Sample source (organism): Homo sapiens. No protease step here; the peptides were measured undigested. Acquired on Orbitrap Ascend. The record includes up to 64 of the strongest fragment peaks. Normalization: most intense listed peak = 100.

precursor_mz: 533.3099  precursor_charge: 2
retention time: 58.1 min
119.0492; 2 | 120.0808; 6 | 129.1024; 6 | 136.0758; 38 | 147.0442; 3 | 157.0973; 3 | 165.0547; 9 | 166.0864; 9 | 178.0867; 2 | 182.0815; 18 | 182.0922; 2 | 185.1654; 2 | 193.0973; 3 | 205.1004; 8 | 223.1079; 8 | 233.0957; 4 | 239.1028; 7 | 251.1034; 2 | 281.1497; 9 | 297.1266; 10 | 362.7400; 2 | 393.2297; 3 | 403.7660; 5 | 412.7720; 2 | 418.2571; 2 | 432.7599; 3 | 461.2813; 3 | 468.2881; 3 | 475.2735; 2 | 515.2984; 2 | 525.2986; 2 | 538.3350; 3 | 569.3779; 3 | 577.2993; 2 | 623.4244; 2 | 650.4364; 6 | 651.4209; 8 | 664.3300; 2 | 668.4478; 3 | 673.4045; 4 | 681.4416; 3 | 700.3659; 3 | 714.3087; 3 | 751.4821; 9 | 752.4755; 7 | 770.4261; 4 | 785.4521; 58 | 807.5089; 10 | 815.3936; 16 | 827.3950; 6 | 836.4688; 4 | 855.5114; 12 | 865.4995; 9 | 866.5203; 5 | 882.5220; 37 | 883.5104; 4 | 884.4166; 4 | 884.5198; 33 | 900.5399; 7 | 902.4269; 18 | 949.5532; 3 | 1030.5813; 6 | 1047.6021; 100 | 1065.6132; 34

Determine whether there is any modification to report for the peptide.
Nope.

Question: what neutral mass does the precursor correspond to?
It is 1064.605 Da, since (m/z − 1.00728) × 2 gives that value.

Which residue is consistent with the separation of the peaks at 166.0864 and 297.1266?
With a residue mass of 131.0405, methionine (M) matches the gap of 131.0402.

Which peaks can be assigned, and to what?
y1 (166.0864), y2 (297.1266), y7 (866.5203), b6 (668.4478), b8 (900.5399), b2-H2O (182.0922), b5-NH3 (538.3350), b6-H2O (650.4364), b6-NH3 (651.4209), b7-H2O (751.4821), b7-NH3 (752.4755), b8-H2O (882.5220), b8-NH3 (883.5104), precursor (1065.6132), Imm-F (120.0808)

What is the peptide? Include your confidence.
QAKKVITMF (near certain)
Likely interfering peptide: YSDKYGLGY, charge 2, m/z 533.25; its peaks: y1 (182.0815), y2 (239.1028), b2 (251.1034), y6 (700.3659), b6 (714.3087), y7 (815.3936), b7 (827.3950), b8 (884.4166), y8 (902.4269)